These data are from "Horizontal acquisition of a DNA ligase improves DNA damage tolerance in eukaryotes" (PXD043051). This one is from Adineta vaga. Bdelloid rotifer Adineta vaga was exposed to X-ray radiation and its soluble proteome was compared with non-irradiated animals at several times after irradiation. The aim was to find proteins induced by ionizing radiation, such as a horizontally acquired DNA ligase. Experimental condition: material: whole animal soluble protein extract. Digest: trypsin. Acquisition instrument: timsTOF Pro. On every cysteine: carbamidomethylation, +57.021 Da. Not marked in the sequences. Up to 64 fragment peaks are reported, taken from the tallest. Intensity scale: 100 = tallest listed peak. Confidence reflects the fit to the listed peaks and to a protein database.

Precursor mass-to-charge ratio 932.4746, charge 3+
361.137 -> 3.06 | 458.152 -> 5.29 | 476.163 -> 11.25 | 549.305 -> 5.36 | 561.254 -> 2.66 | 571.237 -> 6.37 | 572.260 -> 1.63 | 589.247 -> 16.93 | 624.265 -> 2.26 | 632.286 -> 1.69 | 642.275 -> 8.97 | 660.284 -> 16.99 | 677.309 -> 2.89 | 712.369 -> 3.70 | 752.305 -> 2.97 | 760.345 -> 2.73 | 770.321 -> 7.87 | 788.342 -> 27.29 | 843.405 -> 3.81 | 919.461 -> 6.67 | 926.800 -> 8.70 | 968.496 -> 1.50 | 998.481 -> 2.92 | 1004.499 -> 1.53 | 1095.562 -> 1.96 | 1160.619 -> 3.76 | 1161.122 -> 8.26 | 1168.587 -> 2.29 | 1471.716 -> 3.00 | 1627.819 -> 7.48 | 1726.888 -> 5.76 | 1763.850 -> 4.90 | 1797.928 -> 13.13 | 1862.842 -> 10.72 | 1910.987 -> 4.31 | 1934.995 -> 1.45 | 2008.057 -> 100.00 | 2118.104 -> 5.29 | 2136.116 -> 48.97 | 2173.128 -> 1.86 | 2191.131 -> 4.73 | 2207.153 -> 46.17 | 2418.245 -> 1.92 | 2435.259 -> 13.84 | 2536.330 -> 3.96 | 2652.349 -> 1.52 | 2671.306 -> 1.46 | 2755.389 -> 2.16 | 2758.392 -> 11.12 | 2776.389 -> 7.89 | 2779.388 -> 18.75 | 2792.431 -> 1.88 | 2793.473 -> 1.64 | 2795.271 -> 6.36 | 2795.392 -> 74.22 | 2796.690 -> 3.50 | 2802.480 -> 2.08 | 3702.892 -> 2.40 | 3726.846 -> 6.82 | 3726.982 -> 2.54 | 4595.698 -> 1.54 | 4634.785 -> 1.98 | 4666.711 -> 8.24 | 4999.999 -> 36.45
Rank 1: SGDSELAQPIAVRPTSETIMYPAYAK [high, 99%]
Explained intensity: 70% | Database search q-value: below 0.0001 | Residues the ladder does not order: S1-D3, S4-E5, P9-I10, P14-I19, P22-K26
Assignments:
* 458.152 = b5-H2O
* 476.163 = b5
* 549.305 = y5
* 561.254 = a6
* 571.237 = b6-H2O
* 589.247 = b6
* 632.286 = a7
* 642.275 = b7-H2O
* 660.284 = b7
* 712.369 = y6
* 760.345 = a8
* 788.342 = b8
* 843.405 = y7
* 926.800 = precursor-NH3+++
* 968.496 = b19-NH3++
* 998.481 = b10
* 1095.562 = y20-NH3++
* 1160.619 = y21++
* 1161.122 = y21++ 13C
* 1168.587 = b12
* 1471.716 = y13
* 1627.819 = y14
* 1726.888 = y15
* 1797.928 = y16
* 1934.995 = b19-H2O
* 2008.057 = y18
* 2118.104 = y19-H2O
* 2136.116 = y19
* 2207.153 = y20
* 2536.330 = y23
* 2795.392 = precursor